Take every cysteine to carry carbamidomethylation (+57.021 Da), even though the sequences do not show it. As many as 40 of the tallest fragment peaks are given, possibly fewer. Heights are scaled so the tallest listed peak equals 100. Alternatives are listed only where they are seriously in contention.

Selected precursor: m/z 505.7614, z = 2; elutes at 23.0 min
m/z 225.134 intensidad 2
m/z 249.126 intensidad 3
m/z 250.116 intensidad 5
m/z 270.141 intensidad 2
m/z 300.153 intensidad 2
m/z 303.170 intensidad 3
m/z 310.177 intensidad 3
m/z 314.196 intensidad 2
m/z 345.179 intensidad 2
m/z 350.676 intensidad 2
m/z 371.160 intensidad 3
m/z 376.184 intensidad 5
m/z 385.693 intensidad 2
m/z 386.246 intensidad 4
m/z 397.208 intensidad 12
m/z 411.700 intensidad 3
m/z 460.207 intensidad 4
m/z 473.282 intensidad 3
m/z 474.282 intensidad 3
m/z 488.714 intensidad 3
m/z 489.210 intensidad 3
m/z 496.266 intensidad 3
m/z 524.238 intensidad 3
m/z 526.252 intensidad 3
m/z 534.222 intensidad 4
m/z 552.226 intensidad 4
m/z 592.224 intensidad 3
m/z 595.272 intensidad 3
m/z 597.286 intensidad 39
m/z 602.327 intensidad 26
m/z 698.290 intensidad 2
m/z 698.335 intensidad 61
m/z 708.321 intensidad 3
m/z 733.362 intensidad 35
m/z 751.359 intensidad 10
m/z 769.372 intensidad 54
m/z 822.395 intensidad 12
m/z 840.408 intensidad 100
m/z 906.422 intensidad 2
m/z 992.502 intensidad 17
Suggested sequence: GLAATAESYK
Match confidence: 0.99
Modifications: none
Calculated mass: 1009.5080 Da
Intensity explained: 66%
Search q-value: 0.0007
Marked peaks:
m/z 225.134 intensidad 2 "?"
m/z 249.126 intensidad 3 "?"
m/z 250.116 intensidad 5 "?"
m/z 270.141 intensidad 2 "?"
m/z 300.153 intensidad 2 "?"
m/z 303.170 intensidad 3 "?"
m/z 310.177 intensidad 3 "y2"
m/z 314.196 intensidad 2 "?"
m/z 345.179 intensidad 2 "?"
m/z 350.676 intensidad 2 "?"
m/z 371.160 intensidad 3 "?"
m/z 376.184 intensidad 5 "y7-H2O 2+"
m/z 385.693 intensidad 2 "?"
m/z 386.246 intensidad 4 "?"
m/z 397.208 intensidad 12 "y3"
m/z 411.700 intensidad 3 "y8-H2O 2+"
m/z 460.207 intensidad 4 "?"
m/z 473.282 intensidad 3 "?"
m/z 474.282 intensidad 3 "?"
m/z 488.714 intensidad 3 "?"
m/z 489.210 intensidad 3 "?"
m/z 496.266 intensidad 3 "?"
m/z 524.238 intensidad 3 "?"
m/z 526.252 intensidad 3 "y4"
m/z 534.222 intensidad 4 "?"
m/z 552.226 intensidad 4 "?"
m/z 592.224 intensidad 3 "?"
m/z 595.272 intensidad 3 "?"
m/z 597.286 intensidad 39 "y5"
m/z 602.327 intensidad 26 "?"
m/z 698.290 intensidad 2 "?"
m/z 698.335 intensidad 61 "y6"
m/z 708.321 intensidad 3 "?"
m/z 733.362 intensidad 35 "?"
m/z 751.359 intensidad 10 "y7-H2O"
m/z 769.372 intensidad 54 "y7"
m/z 822.395 intensidad 12 "y8-H2O"
m/z 840.408 intensidad 100 "y8"
m/z 906.422 intensidad 2 "?"
m/z 992.502 intensidad 17 "?"

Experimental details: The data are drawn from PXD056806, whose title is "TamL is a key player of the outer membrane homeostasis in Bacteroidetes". The sample was prepared from Flavobacterium johnsoniae. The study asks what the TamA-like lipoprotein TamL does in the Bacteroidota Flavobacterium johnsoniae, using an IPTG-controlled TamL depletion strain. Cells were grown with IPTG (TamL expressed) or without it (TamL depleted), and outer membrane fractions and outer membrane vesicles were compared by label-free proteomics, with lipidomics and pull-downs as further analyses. The sample: medium: CYE medium. The peptides result from digestion with trypsin. The mass spectrometer was timsTOF Pro.